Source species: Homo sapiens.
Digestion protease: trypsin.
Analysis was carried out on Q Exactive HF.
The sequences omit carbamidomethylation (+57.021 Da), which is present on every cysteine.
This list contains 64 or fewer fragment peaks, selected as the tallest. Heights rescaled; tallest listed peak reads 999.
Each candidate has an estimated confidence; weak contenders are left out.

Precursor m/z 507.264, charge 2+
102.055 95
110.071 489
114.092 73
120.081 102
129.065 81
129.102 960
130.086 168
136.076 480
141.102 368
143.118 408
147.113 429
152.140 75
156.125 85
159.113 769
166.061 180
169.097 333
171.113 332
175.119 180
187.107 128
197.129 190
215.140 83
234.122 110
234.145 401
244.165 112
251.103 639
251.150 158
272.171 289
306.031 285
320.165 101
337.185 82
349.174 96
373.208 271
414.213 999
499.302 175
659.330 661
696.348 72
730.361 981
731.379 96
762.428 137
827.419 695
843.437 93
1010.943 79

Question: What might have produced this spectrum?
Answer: SVPACQVPR - confident, 99%

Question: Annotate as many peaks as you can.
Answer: {"175.119": "y_1", "272.171": "y_2", "499.302": "y_4", "659.330": "y_5", "730.361": "y_6", "827.419": "y_7", "414.213": "y_7 2+", "187.107": "b_2", "169.097": "b_2-H2O", "337.185": "b_4-H2O", "159.113": "a_2", "197.129": "int(VP)"}

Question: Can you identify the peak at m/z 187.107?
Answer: The ion b_2 gives the peak at m/z 187.107; it corresponds to the first 2 residues (SV), charge 1+.

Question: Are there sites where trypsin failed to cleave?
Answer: No missed sites.